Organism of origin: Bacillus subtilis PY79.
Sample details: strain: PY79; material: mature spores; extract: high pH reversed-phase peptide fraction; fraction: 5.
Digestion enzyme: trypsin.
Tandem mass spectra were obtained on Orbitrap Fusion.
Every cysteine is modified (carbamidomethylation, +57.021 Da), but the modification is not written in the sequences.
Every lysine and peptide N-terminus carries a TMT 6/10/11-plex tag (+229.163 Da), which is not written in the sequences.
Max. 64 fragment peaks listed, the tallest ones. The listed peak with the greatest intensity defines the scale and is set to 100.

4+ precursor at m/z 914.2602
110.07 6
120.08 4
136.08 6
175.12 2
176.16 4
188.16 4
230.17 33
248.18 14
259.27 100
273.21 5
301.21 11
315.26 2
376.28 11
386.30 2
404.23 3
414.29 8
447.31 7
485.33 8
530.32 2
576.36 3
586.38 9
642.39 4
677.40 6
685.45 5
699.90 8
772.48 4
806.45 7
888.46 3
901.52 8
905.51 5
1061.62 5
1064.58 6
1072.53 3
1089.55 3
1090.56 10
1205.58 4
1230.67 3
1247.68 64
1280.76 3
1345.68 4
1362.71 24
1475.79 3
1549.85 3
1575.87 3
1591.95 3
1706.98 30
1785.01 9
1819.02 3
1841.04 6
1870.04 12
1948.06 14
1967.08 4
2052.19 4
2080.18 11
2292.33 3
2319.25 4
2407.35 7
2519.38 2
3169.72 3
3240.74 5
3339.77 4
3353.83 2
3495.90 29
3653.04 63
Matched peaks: 1247.68 (y9) | 230.17 (cleaved tag) | 1706.98 (b12) | 1362.71 (y10) | 1948.06 (y15) | 1870.04 (b13) | 2080.18 (b15) | 301.21 (b1) | 376.28 (y1) | 1785.01 (y14) | 586.38 (b4) | 414.29 (b2) | 485.33 (b3) | 901.52 (b7) | 2407.35 (b18) | 447.31 (y2) | 806.45 (y5) | 136.08 (imm. Y) | 1064.58 (b8) | 677.40 (y4) | 273.21 (a1) | 3240.74 (y25) | 905.51 (y6) | 685.45 (b5) | 1061.62 (y7) | 772.48 (b6) | 1345.68 (y10-NH3) | 2052.19 (a15) | 1967.08 (b14) | 2292.33 (b17) | 1591.95 (b11) | 1475.79 (y11) | 576.36 (y3) | 3169.72 (y24) | 386.30 (a2) | 3353.83 (y26) | 530.32 (GKD internal)
First choice: ALATVSEYLGKDYPLVIN(deam)GERVETEAK
Estimated confidence: 99%
Alternatives: none in contention
Mods: deamidation on N18
Formula: C156[13C]12H272N35[15N]3O51
Bond coverage: 23 of 26
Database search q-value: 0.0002
Taxon: Bacillus subtilis
Residues the ladder does not order: L9-K11, G19-E20